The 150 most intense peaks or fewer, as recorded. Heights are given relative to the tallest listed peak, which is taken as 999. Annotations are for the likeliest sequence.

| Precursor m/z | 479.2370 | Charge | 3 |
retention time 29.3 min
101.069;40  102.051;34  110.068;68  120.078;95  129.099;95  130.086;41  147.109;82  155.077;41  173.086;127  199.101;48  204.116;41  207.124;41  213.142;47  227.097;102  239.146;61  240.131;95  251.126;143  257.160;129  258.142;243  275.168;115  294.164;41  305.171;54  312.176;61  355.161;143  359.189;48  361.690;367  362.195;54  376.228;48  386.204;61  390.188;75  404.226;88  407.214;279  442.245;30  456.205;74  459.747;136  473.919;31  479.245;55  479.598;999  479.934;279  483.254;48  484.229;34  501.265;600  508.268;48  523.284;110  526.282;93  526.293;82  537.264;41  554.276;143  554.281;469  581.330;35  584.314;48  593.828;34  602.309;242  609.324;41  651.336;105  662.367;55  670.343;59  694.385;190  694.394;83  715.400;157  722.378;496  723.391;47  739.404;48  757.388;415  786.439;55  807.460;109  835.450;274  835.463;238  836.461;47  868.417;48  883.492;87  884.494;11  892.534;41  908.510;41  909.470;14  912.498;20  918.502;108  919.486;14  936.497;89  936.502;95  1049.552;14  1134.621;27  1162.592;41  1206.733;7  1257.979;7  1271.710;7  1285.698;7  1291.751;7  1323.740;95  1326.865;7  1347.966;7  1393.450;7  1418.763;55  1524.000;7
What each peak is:
501.265 y4
258.142 y2-NH3
602.309 y5
715.400 y6
355.161 internal-PEQ
257.160 y2-H2O
275.168 y2
883.492 y8
456.205 internal-TPEQ
386.204 y3-H2O
786.439 y7
584.314 y5-H2O
483.254 y4-H2O
130.086 y1-NH3
609.324 internal-PALTPE
101.069 imm Q
442.245 y8(2+)
884.494 y8+i
Interpretation: [Acetyl]-SYPYPALTPEQK (0.99)
Monoisotopic mass: 1434.7031 Da
Explained intensity: 22%
Observed mass: 1434.689 Da

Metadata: The peptides come from proteins digested with trypsin.